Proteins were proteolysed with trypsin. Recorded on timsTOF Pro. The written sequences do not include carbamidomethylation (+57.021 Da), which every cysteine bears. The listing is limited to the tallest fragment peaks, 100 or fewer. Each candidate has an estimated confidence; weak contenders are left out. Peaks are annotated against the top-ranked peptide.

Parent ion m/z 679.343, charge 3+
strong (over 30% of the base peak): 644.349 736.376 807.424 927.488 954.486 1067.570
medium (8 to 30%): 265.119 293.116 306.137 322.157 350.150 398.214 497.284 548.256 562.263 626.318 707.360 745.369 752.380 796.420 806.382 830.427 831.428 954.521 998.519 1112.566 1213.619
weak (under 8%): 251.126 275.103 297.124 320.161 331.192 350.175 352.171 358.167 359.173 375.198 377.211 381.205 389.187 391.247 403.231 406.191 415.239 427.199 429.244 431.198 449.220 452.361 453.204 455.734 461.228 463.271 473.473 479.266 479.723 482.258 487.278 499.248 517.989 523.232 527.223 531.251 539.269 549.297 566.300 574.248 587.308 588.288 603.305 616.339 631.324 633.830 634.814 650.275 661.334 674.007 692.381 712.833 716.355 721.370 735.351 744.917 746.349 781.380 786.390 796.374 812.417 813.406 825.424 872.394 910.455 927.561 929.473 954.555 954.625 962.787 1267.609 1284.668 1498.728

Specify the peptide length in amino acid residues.
A total of 17 residues.

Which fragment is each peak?
mz,ion
927.488,y7
644.349,y5
322.157,a2
398.214,y3
350.150,b2
998.519,y8
497.284,y4
707.360,y12-H2O^2
752.380,b6
830.427,y6
1213.619,y10
1112.566,y9
716.355,y12^2
320.161,internal FAT
910.455,y7-NH3
455.734,y7-NH3^2
781.380,internal PWFVNH
813.406,y6-NH3
449.220,b3
633.830,y11-H2O^2
1284.668,y11
1267.609,y11-NH3
587.308,b5-H2O

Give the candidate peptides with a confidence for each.
- WYVVGFATNAPWFVNHK	very high

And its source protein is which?
Prostaglandin D2 synthase b, tandem duplicate 1 (LOC116038036, A0A8C9X7M2, Sander lucioperca), residues 37 to 53.

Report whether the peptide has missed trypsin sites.
No.

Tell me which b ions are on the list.
b2, b3 and b6.

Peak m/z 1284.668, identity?
Identity of m/z 1284.668: y11 - the last 11 residues (ATNAPWFVNHK), charge 1+.